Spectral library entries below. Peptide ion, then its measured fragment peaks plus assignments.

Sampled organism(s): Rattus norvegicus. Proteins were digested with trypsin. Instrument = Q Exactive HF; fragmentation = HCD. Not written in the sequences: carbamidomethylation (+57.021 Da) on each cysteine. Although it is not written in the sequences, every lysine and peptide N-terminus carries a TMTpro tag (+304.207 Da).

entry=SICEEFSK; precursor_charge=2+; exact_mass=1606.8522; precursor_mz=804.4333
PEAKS
* 120.081 | 62 = imm F
* 136.076 | 151
* 147.113 | 39
* 158.093 | 63
* 173.150 | 82
* 174.153 | 84
* 175.119 | 217
* 178.166 | 39
* 179.170 | 70
* 181.097 | 32
* 199.108 | 37
* 222.157 | 42
* 229.130 | 46
* 230.114 | 55
* 230.170 | 954
* 232.177 | 88
* 233.180 | 337
* 248.194 | 108
* 258.145 | 46
* 262.086 | 49
* 272.070 | 38
* 274.122 | 41
* 290.080 | 139
* 304.028 | 274
* 304.211 | 34
* 304.231 | 43
* 305.214 | 896 = tag ion
* 309.189 | 32
* 315.178 | 71
* 323.225 | 124
* 348.257 | 35
* 362.236 | 50
* 364.251 | 175 = a1
* 374.236 | 113
* 376.288 | 58
* 388.288 | 257
* 390.303 | 68
* 392.247 | 1000 = b1
* 403.165 | 37 = internal ICE
* 404.283 | 55
* 416.262 | 204
* 418.299 | 103
* 419.123 | 183 = internal CEE
* 419.257 | 43
* 440.283 | 112
* 451.320 | 768 = y1
* 468.278 | 226
* 477.336 | 198 = a2
* 487.320 | 99 = b2-18
* 489.336 | 33
* 505.331 | 334 = b2
* 522.358 | 66
* 534.284 | 56
* 538.352 | 430 = y2
* 548.372 | 133
* 562.351 | 49
* 574.353 | 70
* 579.379 | 36
* 583.306 | 58
* 637.366 | 101 = a3
* 642.869 | 56
* 656.365 | 77
* 665.362 | 261 = b3
* 685.421 | 359 = y3
* 691.396 | 38
* 696.899 | 36
* 703.393 | 51
* 711.365 | 116
* 734.435 | 35
* 742.442 | 54
* 766.410 | 126 = a4
* 782.435 | 33
* 794.405 | 272 = b4
* 810.433 | 43
* 811.426 | 50
* 814.463 | 169 = y4
* 832.493 | 63
* 859.449 | 34
* 895.452 | 159 = a5
* 923.447 | 457 = b5
* 929.545 | 33
* 930.418 | 47
* 943.504 | 92 = y5
* 1042.518 | 114 = a6
* 1070.515 | 173 = b6
* 1103.538 | 109 = y6
* 1139.533 | 35 = b7-18
* 1157.544 | 55 = b7
* 1175.554 | 49
* 1188.537 | 50
* 1216.619 | 60 = y7
* 1285.646 | 39
* 1303.648 | 83
* 1378.697 | 46
* 1433.729 | 34
* 1446.723 | 37
* 1447.720 | 153
* 1449.728 | 55
* 1450.734 | 108
* 1451.735 | 157
END
ID confidence: 99%

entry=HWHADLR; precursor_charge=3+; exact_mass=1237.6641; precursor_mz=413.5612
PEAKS
* 120.069 | 18
* 120.081 | 37
* 122.071 | 19
* 136.076 | 140
* 144.079 | 16
* 151.096 | 21
* 156.113 | 68
* 157.108 | 32 = y1-18
* 158.092 | 253 = y1-17
* 159.092 | 571 = imm W
* 166.061 | 22
* 167.092 | 33
* 169.134 | 19
* 170.060 | 33
* 175.119 | 798 = y1
* 181.097 | 37
* 181.108 | 48 = internal HA-28
* 186.124 | 16
* 195.087 | 27
* 201.123 | 30
* 207.113 | 52
* 207.643 | 133
* 209.103 | 102 = internal HA
* 210.072 | 75
* 221.640 | 26 = b1^2+
* 222.102 | 33
* 224.118 | 32
* 228.171 | 16
* 229.129 | 74
* 229.167 | 16
* 230.170 | 63
* 232.177 | 22
* 233.180 | 29
* 234.103 | 30
* 235.108 | 76
* 246.156 | 35
* 248.194 | 55
* 251.204 | 24
* 253.142 | 19
* 253.166 | 37
* 259.162 | 16
* 271.176 | 112 = y2-17
* 279.123 | 31
* 279.700 | 16
* 288.203 | 1000 = y2
* 296.150 | 48 = internal WH-28
* 304.027 | 42
* 304.230 | 28
* 305.214 | 249 = tag ion
* 306.119 | 64
* 306.167 | 51 = y5^2+
* 307.118 | 31
* 322.241 | 18
* 323.224 | 23
* 324.130 | 81 = internal HAD
* 324.145 | 83 = internal WH
* 369.212 | 34
* 381.743 | 15
* 386.203 | 18 = y3-17
* 388.287 | 21
* 390.303 | 73
* 392.192 | 134
* 395.182 | 18 = internal WHA
* 395.240 | 16
* 403.230 | 39 = y3
* 404.282 | 18
* 409.219 | 50
* 418.298 | 192
* 437.214 | 23 = internal HADL
* 441.270 | 31
* 442.273 | 360 = b1
* 451.319 | 29
* 474.267 | 102 = y4
* 493.182 | 35
* 510.209 | 17 = internal WHAD
* 553.367 | 21
* 581.362 | 97
* 594.300 | 19 = y5-17
* 597.346 | 17
* 600.358 | 39 = a2
* 611.326 | 95 = y5
* 628.353 | 36 = b2
* 648.347 | 40
* 651.357 | 22
* 652.361 | 30
* 652.398 | 18
* 653.363 | 45
* 654.366 | 45
* 664.343 | 36
* 665.374 | 121
* 666.373 | 169
* 668.353 | 32
* 668.384 | 59
* 669.384 | 118
* 670.319 | 25
* 670.359 | 31
* 670.388 | 158
* 671.391 | 163
* 699.414 | 16
* 797.406 | 47 = y6
END
ID confidence: 99%

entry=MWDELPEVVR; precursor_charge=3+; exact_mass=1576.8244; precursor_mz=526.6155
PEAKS
* 120.081 | 137
* 136.076 | 40
* 140.082 | 15
* 142.098 | 37
* 157.108 | 23 = y1-18
* 158.092 | 70 = y1-17
* 159.092 | 129 = imm W
* 169.134 | 13
* 170.060 | 16
* 171.149 | 45 = internal VV-28
* 173.129 | 28
* 175.119 | 364 = y1
* 183.113 | 21
* 183.149 | 35 = internal LP-28
* 185.056 | 47
* 187.087 | 24
* 197.129 | 24
* 199.108 | 153 = internal PE-28
* 199.144 | 50 = internal VV
* 201.124 | 26 = internal EV-28
* 202.082 | 16
* 211.108 | 13 = internal EV-18
* 211.144 | 35 = internal LP
* 212.139 | 35
* 215.139 | 20
* 216.098 | 18
* 217.082 | 21 = internal DE-28
* 227.103 | 404 = internal PE
* 229.119 | 23 = internal EV
* 230.170 | 75
* 233.180 | 19
* 235.119 | 13
* 245.077 | 76 = internal DE
* 248.194 | 12
* 255.145 | 79
* 257.161 | 100 = y2-17
* 268.165 | 37
* 272.171 | 60
* 274.187 | 68 = y2
* 285.087 | 37
* 294.693 | 13
* 297.155 | 13
* 300.179 | 168 = y5^2+
* 302.114 | 20 = internal WD
* 304.021 | 43
* 304.032 | 33
* 304.231 | 15
* 305.214 | 147 = tag ion
* 311.671 | 16
* 315.166 | 32
* 326.171 | 234 = internal PEV
* 338.219 | 13
* 348.256 | 50
* 356.229 | 45 = y3-17
* 360.257 | 15
* 368.229 | 18
* 373.256 | 287 = y3
* 376.252 | 157
* 385.256 | 40
* 397.245 | 26
* 404.283 | 31
* 408.260 | 119 = a1
* 414.129 | 18
* 418.298 | 34
* 425.239 | 39 = internal PEVV
* 435.252 | 29
* 436.255 | 447 = b1
* 442.267 | 13
* 451.320 | 78
* 461.340 | 27
* 484.288 | 36 = y4-18
* 489.335 | 169
* 498.340 | 31
* 502.298 | 278 = y4
* 502.319 | 16
* 531.383 | 22
* 551.352 | 14
* 563.331 | 14
* 582.324 | 59 = y5-17
* 585.371 | 32
* 594.339 | 52 = a2
* 599.351 | 1000 = y5
* 608.304 | 70
* 620.376 | 36
* 622.334 | 79 = b2
* 677.397 | 37
* 682.390 | 21
* 685.431 | 21
* 697.008 | 15
* 699.416 | 54
* 712.436 | 55 = y6
* 723.433 | 24
* 736.360 | 22
* 736.434 | 16
* 737.361 | 508 = b3
* 746.420 | 43
* 764.429 | 22
* 838.409 | 113 = a4
* 841.479 | 21 = y7
* 866.404 | 245 = b4
END
ID confidence: 99%

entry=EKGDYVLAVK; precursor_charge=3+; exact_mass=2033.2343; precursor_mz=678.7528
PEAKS
* 120.081 | 392
* 136.076 | 371 = imm Y
* 141.102 | 53
* 147.113 | 50
* 158.093 | 140
* 159.092 | 72
* 174.153 | 79
* 175.119 | 467
* 179.170 | 57
* 187.071 | 53
* 210.332 | 144
* 222.157 | 73
* 230.170 | 764
* 232.140 | 52
* 233.180 | 220
* 246.127 | 64
* 248.194 | 63
* 258.156 | 56
* 273.153 | 62
* 274.122 | 92
* 304.030 | 62
* 304.211 | 51
* 305.214 | 739 = tag ion
* 323.225 | 298
* 363.199 | 53
* 376.252 | 83
* 388.288 | 189
* 390.304 | 279
* 392.247 | 74
* 402.246 | 55
* 404.283 | 152
* 406.263 | 81 = a1
* 418.298 | 437
* 419.257 | 136
* 420.241 | 76
* 434.258 | 161 = b1
* 447.289 | 85
* 450.317 | 84
* 451.320 | 1000 = y1
* 452.283 | 129
* 461.269 | 70
* 479.279 | 188
* 504.346 | 50
* 508.341 | 53
* 519.808 | 594 = b4^2+
* 523.229 | 98
* 532.342 | 174
* 548.336 | 50
* 550.389 | 271 = y2
* 565.364 | 203
* 576.368 | 50
* 587.342 | 76
* 594.358 | 165
* 598.353 | 118
* 601.340 | 292 = b5^2+
* 621.426 | 264 = y3
* 626.347 | 299
* 636.313 | 177
* 636.876 | 108
* 650.874 | 265 = b6^2+
* 670.406 | 80
* 681.321 | 54
* 697.384 | 197
* 707.416 | 111 = b7^2+
* 728.427 | 75
* 730.387 | 52
* 734.511 | 164 = y4
* 737.358 | 77
* 742.935 | 84 = b8^2+
* 757.422 | 123
* 765.353 | 529
* 796.345 | 187
* 850.442 | 54
* 878.436 | 254
* 881.486 | 57
* 882.484 | 62
* 883.488 | 85
* 905.487 | 54
* 909.430 | 95
* 922.511 | 289
* 923.493 | 57
* 928.450 | 86
* 936.483 | 51
* 937.486 | 62
* 940.522 | 234
* 991.520 | 60
* 1013.516 | 151
* 1038.607 | 77 = b4
* 1046.554 | 51
* 1095.491 | 74
* 1178.665 | 50
* 1179.664 | 78
* 1182.672 | 66
* 1184.682 | 81
* 1195.596 | 61
* 1196.589 | 95
* 1197.672 | 61
* 1199.593 | 66
* 1200.597 | 115
* 1201.678 | 86 = b5
END
ID confidence: 99%

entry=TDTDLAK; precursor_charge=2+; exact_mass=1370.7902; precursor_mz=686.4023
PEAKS
* 120.081 | 178
* 136.076 | 478
* 141.066 | 49
* 157.108 | 47
* 158.092 | 219
* 159.076 | 70
* 169.097 | 64
* 171.076 | 50
* 173.149 | 67
* 175.119 | 1000
* 175.156 | 54
* 178.064 | 68
* 179.170 | 90
* 185.092 | 48
* 185.129 | 71
* 198.087 | 54
* 199.108 | 85
* 201.087 | 236
* 201.123 | 48
* 211.066 | 140
* 211.073 | 224
* 212.103 | 64
* 217.082 | 82
* 227.102 | 150
* 229.118 | 48
* 230.170 | 622
* 232.177 | 79
* 233.180 | 230
* 242.113 | 50
* 245.077 | 48
* 247.108 | 80
* 249.159 | 318
* 255.109 | 51
* 272.172 | 50
* 273.119 | 98
* 277.154 | 204
* 288.203 | 49
* 290.145 | 178
* 300.155 | 117
* 304.021 | 124
* 304.032 | 85
* 305.214 | 589 = tag ion
* 321.209 | 82
* 323.225 | 197
* 331.231 | 118
* 348.192 | 120
* 348.219 | 69
* 351.219 | 49
* 362.236 | 98
* 366.230 | 272
* 376.251 | 48
* 388.287 | 166
* 390.303 | 63
* 392.246 | 81
* 406.262 | 172 = b1
* 411.246 | 69
* 418.298 | 114
* 420.241 | 126
* 433.273 | 50
* 434.256 | 206
* 442.273 | 65
* 451.319 | 792 = y1
* 521.289 | 212 = b2
* 522.356 | 204 = y2
* 532.217 | 50
* 532.716 | 69
* 533.215 | 94
* 533.325 | 202
* 548.372 | 52
* 550.388 | 50
* 580.362 | 69
* 608.336 | 102
* 622.335 | 46 = b3
* 635.388 | 102
* 635.440 | 196 = y3
* 637.383 | 66
* 646.410 | 79
* 661.365 | 47
* 662.325 | 342
* 665.378 | 48
* 668.340 | 46
* 724.415 | 111
* 737.364 | 422 = b4
* 750.468 | 48 = y4
* 795.452 | 67
* 796.458 | 68
* 850.446 | 119 = b5
* 851.515 | 57 = y5
* 921.485 | 74 = b6
* 938.475 | 67
* 952.454 | 52
* 1197.572 | 47
* 1211.585 | 123
* 1211.656 | 59
* 1214.595 | 72
* 1214.667 | 94
* 1216.611 | 54
* 1217.609 | 62
* 1217.678 | 88
* 1275.686 | 57
END
ID confidence: 99%